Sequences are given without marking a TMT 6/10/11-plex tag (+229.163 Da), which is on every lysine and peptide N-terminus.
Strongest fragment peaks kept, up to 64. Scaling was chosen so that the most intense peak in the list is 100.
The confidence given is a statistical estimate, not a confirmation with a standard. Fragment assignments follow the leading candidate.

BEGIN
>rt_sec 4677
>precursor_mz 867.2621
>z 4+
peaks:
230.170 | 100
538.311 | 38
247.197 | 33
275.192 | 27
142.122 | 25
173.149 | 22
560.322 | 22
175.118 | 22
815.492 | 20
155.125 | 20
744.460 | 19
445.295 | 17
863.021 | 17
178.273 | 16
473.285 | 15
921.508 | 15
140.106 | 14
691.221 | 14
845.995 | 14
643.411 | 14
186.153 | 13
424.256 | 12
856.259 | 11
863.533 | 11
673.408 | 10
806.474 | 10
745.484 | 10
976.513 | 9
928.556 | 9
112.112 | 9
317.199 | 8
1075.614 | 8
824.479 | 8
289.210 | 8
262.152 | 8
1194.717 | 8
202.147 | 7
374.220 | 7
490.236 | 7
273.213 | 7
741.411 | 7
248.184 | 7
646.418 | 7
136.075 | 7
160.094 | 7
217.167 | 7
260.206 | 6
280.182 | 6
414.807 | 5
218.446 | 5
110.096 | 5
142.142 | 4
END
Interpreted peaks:
* 175.118 = y1
* 262.152 = y2
* 490.236 = y4
* 424.256 = y5^2
* 1075.614 = y7
* 538.311 = y7^2
* 317.199 = b1
* 374.220 = b2
* 473.285 = b3
* 560.322 = b4
* 673.408 = b5
* 744.460 = b6
* 815.492 = b7
* 928.556 = b8
* 643.411 = b9^2
* 289.210 = a1
* 445.295 = a3
* 863.021 = precursor-NH3^4
* 136.075 = immonium Y
* 230.170 = tag ion
Best match: SGVSLAALKKSLAAAGYDVEKNNSR 99%
Calculated mass: 3465.0126 Da
Cleavages seen: 14 of 24
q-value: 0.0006
Neutral mass: 3465.019 Da

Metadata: The study's record names Homo sapiens and Rattus norvegicus. The proteins underwent Arg-C digestion. The spectra come from Orbitrap Fusion Lumos, and fragmentation was by HCD.